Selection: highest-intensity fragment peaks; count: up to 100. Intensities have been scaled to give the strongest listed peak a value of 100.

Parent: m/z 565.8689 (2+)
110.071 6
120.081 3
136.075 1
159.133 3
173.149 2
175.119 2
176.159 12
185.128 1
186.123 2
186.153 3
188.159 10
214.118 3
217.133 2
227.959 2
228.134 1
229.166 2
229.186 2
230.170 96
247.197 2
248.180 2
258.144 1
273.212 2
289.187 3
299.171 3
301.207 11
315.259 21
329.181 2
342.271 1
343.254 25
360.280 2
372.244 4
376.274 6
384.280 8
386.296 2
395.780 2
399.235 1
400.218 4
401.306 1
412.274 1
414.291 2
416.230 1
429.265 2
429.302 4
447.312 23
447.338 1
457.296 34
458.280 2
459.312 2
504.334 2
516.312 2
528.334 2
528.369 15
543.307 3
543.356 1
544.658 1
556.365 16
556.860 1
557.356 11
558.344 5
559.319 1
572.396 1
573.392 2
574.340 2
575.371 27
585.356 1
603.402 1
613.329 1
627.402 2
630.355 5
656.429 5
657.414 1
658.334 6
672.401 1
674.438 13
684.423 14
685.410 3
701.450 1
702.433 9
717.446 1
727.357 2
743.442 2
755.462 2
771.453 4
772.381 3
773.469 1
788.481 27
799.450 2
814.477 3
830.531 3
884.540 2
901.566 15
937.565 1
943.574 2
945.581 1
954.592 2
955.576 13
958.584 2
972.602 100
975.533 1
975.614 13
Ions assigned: y1 +K[+229.1629] 376.274, y2 +A 447.312, y3 +G 504.334, y5 +IG 674.438, y6 +N 788.481, b1 +[+229.1629]-L 343.254, b2 +N 457.296, b4 +IG 627.402, b5 +G 684.423, b6 +A 755.462, y5-NH3 657.414, y6-NH3 771.453, a1 315.259, a2 429.302, a5 656.429, prec-H2O²⁺ 556.860, prec-NH3²⁺ 557.356, internal IGG 228.134, internal IGGA 299.171, intact tag 230.170
Assignment: [+229.1629]-LNIGGAK[+229.1629]
Reliability: 0.60
Alternatives: [+229.1629]-LINGGAK[+229.1629] - 0.15
Observed mass: 1129.723 Da

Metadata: Organism: Drosophila melanogaster. Experimental condition: material: embryos; time: 18-24 h after egg laying; extract: anti-HA immunoprecipitation; mixed conditions: BRWD3-HA IP and Oregon-R control IP, 3 replicates each. Protease for the digest: trypsin. Setup: Orbitrap Fusion, HCD.